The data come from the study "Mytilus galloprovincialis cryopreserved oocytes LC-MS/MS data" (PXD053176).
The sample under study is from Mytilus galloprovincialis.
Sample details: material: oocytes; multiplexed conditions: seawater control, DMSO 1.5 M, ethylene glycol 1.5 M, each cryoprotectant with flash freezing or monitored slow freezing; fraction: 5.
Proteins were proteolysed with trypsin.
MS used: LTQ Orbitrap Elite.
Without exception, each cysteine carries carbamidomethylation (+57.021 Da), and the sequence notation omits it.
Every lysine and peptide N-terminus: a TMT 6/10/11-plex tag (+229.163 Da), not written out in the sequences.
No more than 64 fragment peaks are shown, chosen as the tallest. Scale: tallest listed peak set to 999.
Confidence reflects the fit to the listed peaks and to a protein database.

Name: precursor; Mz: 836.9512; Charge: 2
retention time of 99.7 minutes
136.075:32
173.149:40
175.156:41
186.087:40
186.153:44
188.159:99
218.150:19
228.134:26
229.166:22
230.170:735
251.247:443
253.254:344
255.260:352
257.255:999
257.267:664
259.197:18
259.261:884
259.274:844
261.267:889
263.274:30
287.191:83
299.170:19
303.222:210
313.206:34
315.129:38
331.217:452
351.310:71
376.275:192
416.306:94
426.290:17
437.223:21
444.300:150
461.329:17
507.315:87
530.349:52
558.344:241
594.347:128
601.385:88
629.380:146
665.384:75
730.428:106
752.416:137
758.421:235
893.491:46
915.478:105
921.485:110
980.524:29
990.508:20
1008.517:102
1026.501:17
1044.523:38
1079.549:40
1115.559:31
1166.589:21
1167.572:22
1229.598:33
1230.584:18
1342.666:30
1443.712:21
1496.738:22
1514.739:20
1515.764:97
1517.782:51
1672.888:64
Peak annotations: y1 at 376.275, y2 at 507.315, y3 at 594.347, y4 at 665.384, y5 at 752.416, y6 at 915.478, y7 at 1044.523, y8 at 1115.559, y9 at 1229.598, b1 at 331.217, b2 at 444.300, b3 at 558.344, b4 at 629.380, b5 at 758.421, b6 at 921.485, b7 at 1008.517, b8 at 1079.549, b9 at 1166.589, y7-H2O at 1026.501, b2-H2O at 426.290, b7-H2O at 990.508, a1 at 303.222, a2 at 416.306, a3 at 530.349, a4 at 601.385, a5 at 730.428, a6 at 893.491, a7 at 980.524, parent at 1672.888, internal INA at 299.170, internal NAE at 315.129, imm Y at 136.075, tag ion at 230.170
Sequence: TINAEYSASMK (prob. 99%)
Bond coverage: 10 of 10
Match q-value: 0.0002
Order not shown by the fragments: none